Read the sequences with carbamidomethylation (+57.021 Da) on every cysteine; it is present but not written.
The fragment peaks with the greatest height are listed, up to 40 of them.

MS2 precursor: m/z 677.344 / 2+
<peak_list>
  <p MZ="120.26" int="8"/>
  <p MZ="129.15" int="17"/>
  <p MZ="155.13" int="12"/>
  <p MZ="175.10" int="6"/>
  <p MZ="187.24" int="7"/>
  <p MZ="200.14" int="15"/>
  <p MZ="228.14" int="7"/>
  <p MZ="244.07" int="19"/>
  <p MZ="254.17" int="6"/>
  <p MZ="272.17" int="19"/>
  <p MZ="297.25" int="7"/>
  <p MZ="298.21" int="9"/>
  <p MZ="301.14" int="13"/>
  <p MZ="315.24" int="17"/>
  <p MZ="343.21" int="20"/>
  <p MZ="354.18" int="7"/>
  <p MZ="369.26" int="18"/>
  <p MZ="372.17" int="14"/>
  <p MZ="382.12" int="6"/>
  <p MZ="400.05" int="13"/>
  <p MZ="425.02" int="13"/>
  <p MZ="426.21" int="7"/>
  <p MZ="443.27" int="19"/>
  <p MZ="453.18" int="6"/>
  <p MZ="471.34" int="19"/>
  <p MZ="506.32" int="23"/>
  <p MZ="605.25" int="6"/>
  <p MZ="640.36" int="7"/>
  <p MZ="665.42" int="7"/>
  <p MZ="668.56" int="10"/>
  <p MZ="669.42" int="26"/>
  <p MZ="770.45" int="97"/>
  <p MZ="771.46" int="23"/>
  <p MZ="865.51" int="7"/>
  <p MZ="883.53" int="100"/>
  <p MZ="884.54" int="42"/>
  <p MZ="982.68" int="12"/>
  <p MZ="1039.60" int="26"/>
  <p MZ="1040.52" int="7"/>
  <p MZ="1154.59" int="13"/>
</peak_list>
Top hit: AGADGVLTYYAPR (high)
Elemental formula: C61H92N16O19; Calculated monoisotopic mass: 1352.6725 Da; Cleavages seen: 11 of 12; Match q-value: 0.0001; Protein's organism: Methylorubrum extorquens
Labelled peaks: b2 at 129.15 | y1 at 175.10 | b3 at 200.14 | y2-H2O at 254.17 | y2 at 272.17 | b4-H2O at 297.25 | b4 at 315.24 | y3 at 343.21 | b5-H2O at 354.18 | b5 at 372.17 | a6 at 443.27 | b6-H2O at 453.18 | b6 at 471.34 | y4 at 506.32 | prec-H2O^2 at 668.56 | y5 at 669.42 | y6 at 770.45 | y6 iso1 at 771.46 | y7-H2O at 865.51 | y7 at 883.53 | y7 iso1 at 884.54 | y8 at 982.68 | y9 at 1039.60 | y9 iso1 at 1040.52 | y10 at 1154.59

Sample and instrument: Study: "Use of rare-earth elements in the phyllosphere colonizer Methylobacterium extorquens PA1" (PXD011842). The sample analysed here came from Methylorubrum extorquens PA1. The sample: strain: PA1; material: bacterial cells; setting: in planta (Arabidopsis thaliana phyllosphere). The peptides come from proteins digested with trypsin. Instrument = Orbitrap Fusion; fragmentation = HCD. Fragment masses are of low resolution, good to about 0.5 m/z.